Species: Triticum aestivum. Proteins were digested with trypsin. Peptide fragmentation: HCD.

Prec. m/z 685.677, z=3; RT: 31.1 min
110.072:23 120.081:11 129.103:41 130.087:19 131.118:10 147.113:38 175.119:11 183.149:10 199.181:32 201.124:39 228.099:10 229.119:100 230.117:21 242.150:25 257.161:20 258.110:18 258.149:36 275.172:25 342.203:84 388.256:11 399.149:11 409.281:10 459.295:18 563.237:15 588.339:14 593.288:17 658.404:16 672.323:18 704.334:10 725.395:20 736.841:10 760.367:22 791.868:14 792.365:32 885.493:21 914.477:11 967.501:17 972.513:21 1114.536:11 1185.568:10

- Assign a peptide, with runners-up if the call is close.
  #1 IDLIQESAAM[Oxidation]NQHEAIQK: confident, 99%

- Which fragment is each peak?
  imm H at 110.072 | y1-H2O at 129.103 | y1-NH3 at 130.087 | y1 at 147.113 | a2 at 201.124 | b2 at 229.119 | internal IQ at 242.150 | y2-H2O at 257.161 | internal QE at 258.110 | y2-NH3 at 258.149 | y2 at 275.172 | b3 at 342.203 | y3 at 388.256 | y4 at 459.295 | y5 at 588.339 | y10 2+ at 593.288 | y12 2+ at 672.323 | y6 at 725.395 | y13 2+ at 736.841 | y14-H2O 2+ at 791.868 | y14-NH3 2+ at 792.365 | y8 at 967.501 | y9 at 1114.536 | y10 at 1185.568

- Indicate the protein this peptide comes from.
  protein-synthesizing GTPase (CFC21_008226, A0A9R1DFW3), residues 184 to 201; the same sequence is also encoded elsewhere (other genes: 1).

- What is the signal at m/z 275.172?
  The identity of the m/z 275.172 peak is y2: the last 2 residues (QK), charge 1+.

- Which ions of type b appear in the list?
  b2 and b3.